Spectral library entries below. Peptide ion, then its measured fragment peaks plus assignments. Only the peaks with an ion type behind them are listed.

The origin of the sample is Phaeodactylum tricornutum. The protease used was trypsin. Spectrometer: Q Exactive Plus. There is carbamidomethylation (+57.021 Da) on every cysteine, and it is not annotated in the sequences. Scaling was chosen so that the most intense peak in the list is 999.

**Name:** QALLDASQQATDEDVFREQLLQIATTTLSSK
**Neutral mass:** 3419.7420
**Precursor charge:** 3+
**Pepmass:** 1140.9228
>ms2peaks
	234.1436 [163] <y2>
	242.1487 [101] <int QL>
	285.1910 [76] <a3>
	287.1326 [126] <int ASQ>
	295.1760 [165] <b3-H2O>
	296.1580 [292] <b3-NH3>
	300.1547 [105] <int LDA>
	313.1855 [999] <b3>
	321.1762 [367] <y3>
	342.2012 [248] <int LLD>
	409.2433 [216] <b4-NH3>
	413.2373 [73] <int ALLD>
	415.1914 [70] <int ASQQ>
	426.2687 [103] <b4>
	434.2567 [156] <y4>
	523.2858 [308] <b5-H2O>
	524.2700 [375] <b5-NH3>
	535.3087 [191] <y5>
	541.2993 [110] <b5>
	595.3060 [180] <b6-NH3>
	612.3302 [78] <b6>
	636.3541 [228] <y6>
	737.4039 [321] <y7>
	808.4392 [518] <y8>
	918.5029 [87] <y16 2+>
	921.5257 [245] <y9>
	938.4597 [80] <b9-NH3>
	968.0521 [170] <y17 2+>
	1009.4989 [96] <b10-NH3>
	1025.5568 [86] <y18 2+>
	1049.5808 [251] <y10>
	1064.4813 [77] <b19-H2O 2+>
	1090.0824 [189] <y19 2+>
	1134.9182 [301] <p-H2O 3+>
	1147.5972 [183] <y20 2+>
	1162.6654 [184] <y11>
	1198.1223 [294] <y21 2+>
	1224.6169 [87] <y22-H2O 2+>
	1233.6437 [409] <y22 2+>
	1241.6146 [71] <b22-H2O 2+>
	1275.7494 [80] <y12>
	1288.6437 [92] <y23-H2O 2+>
	1289.1582 [251] <y23-NH3 2+>
	1297.6808 [228] <y23 2+>
	1298.1633 [383] <b23-H2O 2+>
	1352.6810 [73] <y24-H2O 2+>
	1353.1917 [231] <y24-NH3 2+>
	1361.7091 [131] <y24 2+>
	1396.7009 [149] <y25-NH3 2+>
	1405.2095 [407] <y25 2+>
	1432.2185 [89] <y26-NH3 2+>
	1440.7288 [352] <y26 2+>
	1489.2346 [86] <y27-H2O 2+>
	1498.2421 [479] <y27 2+>
	1545.7596 [77] <y28-H2O 2+>
	1546.2817 [72] <y28-NH3 2+>
	1554.7820 [251] <y28 2+>
	1611.3340 [121] <y29 2+>
Confidence: very strong, 99%

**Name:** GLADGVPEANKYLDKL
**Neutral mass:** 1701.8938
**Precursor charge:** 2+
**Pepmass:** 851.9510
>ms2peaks
	136.0752 [167] <imm. Y>
	143.1174 [289] <a2>
	171.1122 [270] <b2>
	242.1491 [157] <b3>
	260.1956 [128] <y2>
	298.1369 [79] <int PEA>
	314.1816 [40] <int ANK>
	339.1658 [39] <b4-H2O>
	343.1603 [76] <int ADGV>
	357.1757 [132] <b4>
	375.2210 [55] <y3>
	386.2044 [77] <a5>
	396.1827 [31] <b5-H2O>
	412.1808 [82] <int PEAN>
	414.1921 [118] <b5>
	485.2699 [278] <a6>
	495.2560 [152] <b6-H2O>
	513.2684 [97] <b6>
	540.2767 [168] <int PEANK>
	595.8228 [238] <y10 2+>
	651.3694 [66] <y5>
	703.3387 [186] <int PEANKY>
	779.4570 [64] <y6>
	893.5065 [49] <y7>
	964.5416 [101] <y8>
	1093.5752 [48] <y9>
	1172.6179 [115] <y10-H2O>
	1190.6392 [999] <y10>
	1346.7220 [53] <y12>
Confidence: very strong, 99%

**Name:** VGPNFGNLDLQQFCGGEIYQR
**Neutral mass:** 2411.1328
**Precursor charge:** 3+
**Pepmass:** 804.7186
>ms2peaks
	175.1180 [489] <y1>
	200.1382 [117] <int NL-CO>
	201.1225 [246] <int LD-CO>
	212.1022 [240] <int PN>
	215.1383 [50] <int EI-CO>
	225.1219 [42] <int EI-H2O>
	228.1327 [164] <int NL>
	229.1154 [168] <int LD>
	242.1482 [182] <int LQ>
	243.1323 [103] <int EI>
	244.0920 [94] <int GGE>
	248.1376 [47] <int QF-CO>
	254.1488 [53] <b3>
	257.1212 [112] <int QQ>
	269.1223 [87] <int GPN>
	276.1326 [51] <int QF>
	286.1489 [55] <y2-NH3>
	303.1742 [187] <y2>
	357.1755 [94] <int DLQ>
	359.1683 [45] <int PNF>
	368.1927 [54] <b4>
	370.2083 [50] <int LQQ>
	404.1225 [122] <int CGGE>
	416.1911 [79] <int GPNF>
	449.2096 [123] <y3-NH3>
	466.2399 [379] <y3>
	498.2326 [103] <b5-NH3>
	515.2600 [108] <b5>
	579.3218 [340] <y4>
	620.2755 [93] <y10-H2O 2+>
	643.3129 [44] <int PNFGNL>
	669.2956 [166] <b7-NH3>
	686.3218 [100] <b7>
	708.3688 [100] <y5>
	765.3856 [271] <y6>
	782.3785 [139] <b8-NH3>
	799.4083 [41] <b8>
	822.4068 [987] <y7>
	896.4289 [56] <b9-H2O>
	914.4312 [456] <b9>
	982.4379 [999] <y8>
	1010.4897 [51] <b10-NH3>
	1027.5029 [54] <b10>
	1129.5021 [509] <y9>
	1155.5773 [47] <b11>
	1240.5250 [193] <y10-NH3>
	1257.5715 [230] <y10>
	1266.6080 [42] <b12-NH3>
	1283.6366 [41] <b12>
Confidence: very strong, 99%

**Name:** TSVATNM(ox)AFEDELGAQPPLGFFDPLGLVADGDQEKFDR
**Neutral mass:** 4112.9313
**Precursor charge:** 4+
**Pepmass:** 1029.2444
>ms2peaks
	288.1552 [51] <b3>
	290.1447 [30] <y2>
	308.1950 [91] <int PPL>
	358.1578 [22] <int DEL>
	359.1919 [56] <b4>
	365.2168 [30] <int PPLG>
	370.2076 [44] <int LGAQ>
	374.1205 [22] <int EDE>
	415.2328 [26] <int PLGF>
	434.1696 [28] <int ATNM(ox)>
	437.2124 [81] <y3>
	442.2269 [22] <b5-H2O>
	497.7321 [112] <y8 2+>
	512.2866 [49] <int PPLGF>
	555.2439 [24] <y9 2+>
	565.3108 [91] <y4>
	590.7645 [59] <y10 2+>
	640.2974 [54] <y11 2+>
	659.3504 [25] <int PPLGFF>
	677.3291 [184] <y5-NH3>
	694.3494 [26] <y5>
	703.3054 [46] <b7-H2O>
	704.2996 [54] <b7-NH3>
	721.3090 [26] <b7>
	725.3534 [54] <y13 2+>
	779.3873 [49] <y21 3+>
	792.3544 [59] <b8>
	805.3884 [28] <y6-NH3>
	811.7403 [493] <y22 3+>
	822.4084 [188] <y6>
	830.4174 [135] <y15 2+>
	887.9366 [24] <y16 2+>
	921.4075 [50] <b9-H2O>
	937.4477 [19] <y7>
	939.4268 [46] <b9>
	961.4578 [69] <y17 2+>
	994.4567 [353] <y8>
	1034.9995 [27] <y18 2+>
	1050.4556 [25] <b10-H2O>
	1051.4351 [24] <b10-NH3>
	1063.5155 [145] <y19 2+>
	1068.4705 [54] <b10>
	1109.4827 [176] <y9>
	1120.0553 [50] <y20 2+>
	1162.5194 [28] <y10-H2O>
	1165.4771 [19] <b11-H2O>
	1168.5907 [190] <y21 2+>
	1180.5194 [385] <y10>
	1183.5020 [71] <b11>
	1208.1041 [43] <y22-H2O 2+>
	1217.1116 [999] <y22 2+>
	1272.6294 [58] <y23-NH3 2+>
	1279.5887 [169] <y11>
	1294.5421 [67] <b12-H2O>
	1312.5391 [137] <b12>
	1418.6334 [23] <b14-CH4SO>
	1449.6967 [122] <y13>
	1489.6888 [24] <b15-CH4SO>
	1659.8322 [517] <y15>
	1774.8590 [20] <y16>
	1921.9501 [19] <y17>
Confidence: very strong, 99%